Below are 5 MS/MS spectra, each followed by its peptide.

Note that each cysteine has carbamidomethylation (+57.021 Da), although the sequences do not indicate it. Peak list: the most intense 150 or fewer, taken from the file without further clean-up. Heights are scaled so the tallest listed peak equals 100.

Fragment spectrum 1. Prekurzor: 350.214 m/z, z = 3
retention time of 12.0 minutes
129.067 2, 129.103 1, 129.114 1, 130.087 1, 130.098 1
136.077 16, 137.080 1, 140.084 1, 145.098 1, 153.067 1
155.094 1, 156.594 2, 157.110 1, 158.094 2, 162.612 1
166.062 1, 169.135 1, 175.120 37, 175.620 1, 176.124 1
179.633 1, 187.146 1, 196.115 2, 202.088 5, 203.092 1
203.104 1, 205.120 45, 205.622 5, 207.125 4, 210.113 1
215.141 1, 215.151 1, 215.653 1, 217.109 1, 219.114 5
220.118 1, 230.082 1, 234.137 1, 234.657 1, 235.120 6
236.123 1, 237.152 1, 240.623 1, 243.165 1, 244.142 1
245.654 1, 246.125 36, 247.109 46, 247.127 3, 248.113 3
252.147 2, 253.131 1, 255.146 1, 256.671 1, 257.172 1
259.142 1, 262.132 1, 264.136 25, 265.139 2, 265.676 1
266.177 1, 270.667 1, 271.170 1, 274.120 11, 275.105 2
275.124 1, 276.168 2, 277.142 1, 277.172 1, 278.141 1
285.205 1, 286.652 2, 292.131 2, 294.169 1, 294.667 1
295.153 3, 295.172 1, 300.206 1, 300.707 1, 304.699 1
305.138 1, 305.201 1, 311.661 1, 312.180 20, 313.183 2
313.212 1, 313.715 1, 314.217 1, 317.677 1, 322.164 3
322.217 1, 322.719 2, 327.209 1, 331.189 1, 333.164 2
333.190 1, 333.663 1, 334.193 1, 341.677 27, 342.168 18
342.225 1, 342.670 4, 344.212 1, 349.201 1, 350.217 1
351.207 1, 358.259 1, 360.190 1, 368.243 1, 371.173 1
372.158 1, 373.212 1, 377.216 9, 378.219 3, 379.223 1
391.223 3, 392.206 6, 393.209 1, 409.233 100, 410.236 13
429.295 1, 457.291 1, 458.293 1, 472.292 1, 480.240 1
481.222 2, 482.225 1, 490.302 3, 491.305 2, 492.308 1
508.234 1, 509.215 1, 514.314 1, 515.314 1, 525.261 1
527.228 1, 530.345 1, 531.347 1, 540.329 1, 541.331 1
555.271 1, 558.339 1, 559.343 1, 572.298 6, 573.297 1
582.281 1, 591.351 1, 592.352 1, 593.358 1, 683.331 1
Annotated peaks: 175.120 y1+, 377.216 y3+, 378.219 y3+ 13C, 490.302 y4+, 158.094 y1-NH3+, 276.168 y2+, 491.305 y4+ 13C, 540.329 b5-H2O+, 176.124 y1+ 13C, 558.339 b5+, 157.110 y1-H2O+, 591.351 y5+, 429.295 a4+, 541.331 b5-H2O+ 13C, 271.170 b5-H2O++ 13C, 457.291 b4+, 270.667 b5-H2O++, 592.352 y5+ 13C, 259.142 y2-NH3+, 530.345 a5+, 559.343 b5+ 13C, 379.223 y3+ 13C2, 285.205 b2+, 458.293 b4+ 13C, 360.190 y3-NH3+, 277.172 y2+ 13C, 492.308 y4+ 13C2, 368.243 b3-H2O+, 373.212 y7-H2O++, 327.209 b6-H2O++, 472.292 y4-H2O+, 245.654 y4++, 358.259 a3+, 531.347 a5+ 13C, 593.358 y5+ 13C2, 129.114 a1+
Best candidate: RKTATITTR selected as M+1, 90%
Chemical formula: C43H82N16O14
Theoretical neutral mass: 1046.6196 Da
Stretches of unproven order: R1-K2, T3-A4

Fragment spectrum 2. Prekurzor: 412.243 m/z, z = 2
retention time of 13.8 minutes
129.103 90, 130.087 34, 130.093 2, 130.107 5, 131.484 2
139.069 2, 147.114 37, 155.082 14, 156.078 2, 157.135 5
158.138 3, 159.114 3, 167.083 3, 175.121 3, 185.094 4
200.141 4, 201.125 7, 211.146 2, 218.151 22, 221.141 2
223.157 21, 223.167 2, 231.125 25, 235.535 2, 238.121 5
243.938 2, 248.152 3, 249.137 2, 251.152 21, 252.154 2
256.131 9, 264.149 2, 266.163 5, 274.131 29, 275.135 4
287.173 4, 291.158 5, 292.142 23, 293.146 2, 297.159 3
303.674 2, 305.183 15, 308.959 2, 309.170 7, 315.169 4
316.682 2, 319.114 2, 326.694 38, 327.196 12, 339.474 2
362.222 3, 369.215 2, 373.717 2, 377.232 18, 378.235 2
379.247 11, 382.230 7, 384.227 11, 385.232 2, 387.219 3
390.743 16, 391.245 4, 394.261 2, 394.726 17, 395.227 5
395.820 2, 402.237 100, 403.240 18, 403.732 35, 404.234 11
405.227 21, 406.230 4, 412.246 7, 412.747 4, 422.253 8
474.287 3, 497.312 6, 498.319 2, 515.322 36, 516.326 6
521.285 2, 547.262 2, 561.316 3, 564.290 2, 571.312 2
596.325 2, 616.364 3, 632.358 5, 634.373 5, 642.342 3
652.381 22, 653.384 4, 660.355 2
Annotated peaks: 402.237 y4+, 129.103 y1-H2O+, 326.694 y6++, 147.114 y1+, 515.322 y5+, 403.732 prec-NH3++, 130.087 y1-NH3+, 292.142 b2-NH3+, 652.381 y6+, 218.151 y2+, 251.152 b4-H2O++, 405.227 b3-NH3+, 403.240 y4+ 13C, 305.183 y3+, 327.196 y6++ 13C, 384.227 y4-H2O+, 404.234 prec-NH3++ 13C, 256.131 internal-PSA, 422.253 b3+, 309.170 b2+, 201.125 y2-NH3+, 412.246 prec++, 516.326 y5+ 13C, 497.312 y5-H2O+, 130.107 y1-H2O+ 13C, 238.121 internal-PSA-H2O, 634.373 y6-H2O+, 291.158 b2-H2O+, 406.230 b3-NH3+ 13C, 200.141 y2-H2O+, 653.384 y6+ 13C, 185.094 internal-PS, 412.747 prec++ 13C, 287.173 y3-H2O+, 167.083 internal-PS-H2O, 293.146 b2-NH3+ 13C, 211.146 internal-IP, 660.355 b6-NH3+, 369.215 internal-IPSA, 498.319 y5-H2O+ 13C, 303.674 b5++, 394.261 a3+, 385.232 y4-H2O+ 13C
Best candidate: (+43.01)-KHIPSAK, 90%
Chemical formula: C36H62N12O10
Theoretical neutral mass: 822.4712 Da
Stretches of unproven order: none

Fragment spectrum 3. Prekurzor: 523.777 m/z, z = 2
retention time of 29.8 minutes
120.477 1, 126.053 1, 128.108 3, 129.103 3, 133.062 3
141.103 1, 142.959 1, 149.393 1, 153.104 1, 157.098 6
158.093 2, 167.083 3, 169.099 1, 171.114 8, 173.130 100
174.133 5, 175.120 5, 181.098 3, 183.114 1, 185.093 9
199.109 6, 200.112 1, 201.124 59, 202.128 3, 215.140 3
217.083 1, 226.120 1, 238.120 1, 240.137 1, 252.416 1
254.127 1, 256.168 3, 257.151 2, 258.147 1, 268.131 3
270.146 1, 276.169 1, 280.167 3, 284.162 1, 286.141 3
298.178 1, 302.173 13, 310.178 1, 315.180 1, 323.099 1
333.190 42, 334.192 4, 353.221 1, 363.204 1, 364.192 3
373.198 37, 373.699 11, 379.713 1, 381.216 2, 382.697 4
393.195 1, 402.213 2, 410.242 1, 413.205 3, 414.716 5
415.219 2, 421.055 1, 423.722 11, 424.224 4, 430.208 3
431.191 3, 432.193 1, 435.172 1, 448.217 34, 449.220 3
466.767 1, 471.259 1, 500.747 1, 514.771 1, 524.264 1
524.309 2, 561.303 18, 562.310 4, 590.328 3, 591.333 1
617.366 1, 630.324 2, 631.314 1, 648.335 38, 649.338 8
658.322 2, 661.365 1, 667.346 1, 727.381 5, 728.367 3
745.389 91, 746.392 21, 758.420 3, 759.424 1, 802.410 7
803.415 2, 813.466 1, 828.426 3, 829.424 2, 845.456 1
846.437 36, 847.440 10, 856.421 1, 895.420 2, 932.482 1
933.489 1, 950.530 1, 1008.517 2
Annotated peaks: 173.130 a2+, 745.389 y7+, 201.124 b2+, 333.190 y3+, 648.335 y6+, 373.198 y7++, 846.437 y8+, 448.217 y4+, 746.392 y7+ 13C, 561.303 y5+, 302.173 b3+, 423.722 y8++, 373.699 y7++ 13C, 847.440 y8+ 13C, 185.093 internal-PS, 649.338 y6+ 13C, 171.114 internal-TP-CO, 157.098 internal-PS-CO, 199.109 internal-TP, 174.133 a2+ 13C, 414.716 y8-H2O++, 727.381 y7-H2O+, 175.120 y1+, 334.192 y3+ 13C, 424.224 y8++ 13C, 562.310 y5+ 13C, 728.367 y7-NH3+, 364.192 y7-H2O++, 430.208 y4-H2O+, 202.128 b2+ 13C, 286.141 internal-TPS, 268.131 internal-TPS-H2O, 431.191 y4-NH3+, 181.098 internal-TP-H2O, 449.220 y4+ 13C, 167.083 internal-PS-H2O, 828.426 y8-H2O+, 413.205 internal-PSLN(+0.98), 215.140 internal-IT, 280.167 internal-PSL-H2O, 415.219 y8-H2O++ 13C, 630.324 y6-H2O+, 158.093 y1-NH3+, 829.424 y8-H2O+ 13C, 381.216 b4-H2O+, 514.771 prec-H2O++, 315.180 y3-H2O+, 276.169 y2+, 284.162 b3-H2O+, 631.314 y6-NH3+, 183.114 b2-H2O+, 471.259 y9-H2O++, 432.193 y4-NH3+ 13C, 298.178 internal-PSL, 200.112 internal-TP 13C
Best candidate: SITPSLN(+0.98)GTR, 99%
Chemical formula: C43H75N13O17
Theoretical neutral mass: 1045.5404 Da
Stretches of unproven order: S1-I2

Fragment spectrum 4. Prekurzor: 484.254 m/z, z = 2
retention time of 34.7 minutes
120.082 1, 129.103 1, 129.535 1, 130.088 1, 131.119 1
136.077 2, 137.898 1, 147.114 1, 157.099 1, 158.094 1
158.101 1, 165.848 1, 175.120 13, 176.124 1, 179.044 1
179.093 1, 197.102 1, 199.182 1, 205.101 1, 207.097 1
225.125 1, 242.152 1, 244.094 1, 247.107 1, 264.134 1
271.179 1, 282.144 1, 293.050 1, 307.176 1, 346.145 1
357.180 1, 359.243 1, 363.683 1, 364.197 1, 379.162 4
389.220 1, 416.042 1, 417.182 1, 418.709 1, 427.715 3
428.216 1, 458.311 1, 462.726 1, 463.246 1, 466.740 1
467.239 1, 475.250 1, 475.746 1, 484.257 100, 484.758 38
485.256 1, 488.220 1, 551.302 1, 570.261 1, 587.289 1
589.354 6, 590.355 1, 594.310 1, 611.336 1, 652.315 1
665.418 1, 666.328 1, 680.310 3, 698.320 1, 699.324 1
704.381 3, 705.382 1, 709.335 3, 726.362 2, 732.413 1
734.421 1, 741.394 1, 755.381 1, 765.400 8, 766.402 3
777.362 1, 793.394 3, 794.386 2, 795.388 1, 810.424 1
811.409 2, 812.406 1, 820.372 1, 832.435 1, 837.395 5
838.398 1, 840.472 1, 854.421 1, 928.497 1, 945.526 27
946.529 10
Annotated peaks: 484.257 prec++, 484.758 prec++ 13C, 175.120 y1+, 765.400 a7+, 589.354 y5+, 837.395 y7-NH3+, 379.162 b3+, 709.335 y6-NH3+, 793.394 b7+, 427.715 y7++, 766.402 a7+ 13C, 680.310 b6+, 726.362 y6+, 428.216 y7++ 13C, 838.398 y7-NH3+ 13C, 475.746 prec-NH3++, 590.355 y5+ 13C, 475.250 prec-H2O++, 854.421 y7+, 652.315 a6+, 158.094 y1-NH3+, 242.152 b2+, 458.311 y4+, 225.125 b2-NH3+, 418.709 y7-H2O++, 176.124 y1+ 13C, 363.683 y6++, 485.256 prec++ 13C2, 271.179 y2-NH3+, 359.243 y3+
Best candidate: IQDMVAIR with a sodium ion in place of a proton (+21.982 Da); the site is not settled, 90%

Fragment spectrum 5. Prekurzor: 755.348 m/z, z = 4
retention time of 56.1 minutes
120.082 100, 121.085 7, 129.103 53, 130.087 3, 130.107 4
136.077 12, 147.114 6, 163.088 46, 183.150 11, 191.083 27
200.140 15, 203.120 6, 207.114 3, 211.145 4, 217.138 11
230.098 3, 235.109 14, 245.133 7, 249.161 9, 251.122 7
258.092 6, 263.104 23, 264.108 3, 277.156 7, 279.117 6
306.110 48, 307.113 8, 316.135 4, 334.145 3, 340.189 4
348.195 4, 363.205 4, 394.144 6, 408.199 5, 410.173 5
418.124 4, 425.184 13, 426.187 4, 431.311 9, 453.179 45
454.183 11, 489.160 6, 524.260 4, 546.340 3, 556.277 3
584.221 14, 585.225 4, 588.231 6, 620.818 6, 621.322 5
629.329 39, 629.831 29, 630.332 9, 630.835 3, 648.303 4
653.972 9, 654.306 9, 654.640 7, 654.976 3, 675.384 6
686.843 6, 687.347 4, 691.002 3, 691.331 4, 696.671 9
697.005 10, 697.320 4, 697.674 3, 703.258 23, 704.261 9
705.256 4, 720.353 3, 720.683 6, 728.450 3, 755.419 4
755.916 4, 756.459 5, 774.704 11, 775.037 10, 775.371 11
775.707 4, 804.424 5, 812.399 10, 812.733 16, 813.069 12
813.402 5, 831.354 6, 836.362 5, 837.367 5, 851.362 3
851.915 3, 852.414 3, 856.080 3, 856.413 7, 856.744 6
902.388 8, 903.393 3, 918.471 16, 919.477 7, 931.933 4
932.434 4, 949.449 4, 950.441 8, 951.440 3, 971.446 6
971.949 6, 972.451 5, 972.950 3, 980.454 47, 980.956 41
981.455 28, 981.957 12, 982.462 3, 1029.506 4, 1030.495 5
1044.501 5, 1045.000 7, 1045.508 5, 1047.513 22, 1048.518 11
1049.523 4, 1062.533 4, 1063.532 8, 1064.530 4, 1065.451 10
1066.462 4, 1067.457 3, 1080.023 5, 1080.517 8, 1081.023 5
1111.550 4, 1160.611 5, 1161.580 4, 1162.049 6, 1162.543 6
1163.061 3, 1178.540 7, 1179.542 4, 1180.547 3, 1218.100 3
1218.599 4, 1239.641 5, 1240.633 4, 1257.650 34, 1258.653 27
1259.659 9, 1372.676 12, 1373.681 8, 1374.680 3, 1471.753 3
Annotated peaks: 120.082 imm. F, 129.103 y1-H2O+, 306.110 b2+, 980.454 y16++, 163.088 a1+, 453.179 b3+, 980.956 y16++ 13C, 629.329 y10++, 1257.650 y10+, 629.831 y10++ 13C, 981.455 y16++ 13C2, 191.083 b1+, 1258.653 y10+ 13C, 263.104 internal-DF, 703.258 internal-PCCAVD, 1047.513 y8+, 812.733 y20+++ 13C, 918.471 y7+, 200.140 internal-AK, 584.221 b4+, 235.109 internal-YA, 425.184 a3+, 813.069 y20+++ 13C2, 1372.676 y11+, 136.077 imm. Y, 981.957 y16++ 13C3, 1048.518 y8+ 13C, 454.183 b3+ 13C, 183.150 internal-PI-CO, 217.138 internal-ML-CO, 775.371 y19+++ 13C2, 774.704 y19+++, 775.037 y19+++ 13C, 697.005 y17+++ 13C, 812.399 y20+++, 696.671 y17+++, 431.311 y3+, 1259.659 y10+ 13C2, 653.972 y16+++, 654.306 y16+++ 13C, 704.261 internal-PCCAVD 13C, 630.332 y10++ 13C2, 249.161 internal-LY-CO, 1080.517 y18++ 13C, 307.113 b2+ 13C, 1373.681 y11+ 13C, 251.122 internal-FM-CO, 919.477 y7+ 13C, 1045.000 y17++ 13C, 121.085 imm. F 13C, 277.156 internal-LY, 654.640 y16+++ 13C2, 856.413 y21+++ 13C, 245.133 internal-ML, 279.117 internal-FM, 971.949 y16-H2O++ 13C, 856.744 y21+++ 13C2, 258.092 internal-PC, 588.231 internal-PCCAV, 147.114 y1+, 394.144 internal-DFM, 720.683 y18+++ 13C, 686.843 y11++, 620.818 y10-NH3++, 675.384 y5+, 971.446 y16-H2O++, 489.160 internal-PCCA, 1080.023 y18++, 1081.023 y18++ 13C2, 972.451 y16-H2O++ 13C2, 813.402 y20+++ 13C3, 1044.501 y17++, 804.424 y6+, 408.199 internal-MLY, 1239.641 y10-H2O+, 1045.508 y17++ 13C2, 621.322 y10-NH3++ 13C, 1030.495 y8-NH3+, 585.225 b4+ 13C, 775.707 y19+++ 13C3, 348.195 internal-LYA, 1240.633 y10-H2O+ 13C, 1029.506 y8-H2O+, 932.434 y15++ 13C, 211.145 internal-PI, 687.347 y11++ 13C, 418.124 internal-PCC, 524.260 y8++, 130.107 y1-H2O+ 13C, 426.187 a3+ 13C, 1049.523 y8+ 13C2, 931.933 y15++, 363.205 internal-YAK, 340.189 internal-PIE, 1218.599 y20++ 13C, 207.114 internal-YA-CO, 856.080 y21+++, 1471.753 y12+, 264.108 internal-DF 13C, 654.976 y16+++ 13C3, 851.915 y14++, 852.414 y14++ 13C, 230.098 internal-PC-CO, 546.340 y4+, 1374.680 y11+ 13C2, 972.950 y16-H2O++ 13C3, 630.835 y10++ 13C3, 130.087 y1-NH3+, 720.353 y18+++, 1218.100 y20++
Best candidate: (+43.01)-FDFMLYAKPCCAVDPIENEEDRKK, 90%
Chemical formula: C131H200N34O42S3
Theoretical neutral mass: 3017.3722 Da
Stretches of unproven order: C11-A12, P15-I16, R22-K23

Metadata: Protease for the digest: trypsin. Which instrument and fragmentation? Orbitrap Exploris 480 and HCD.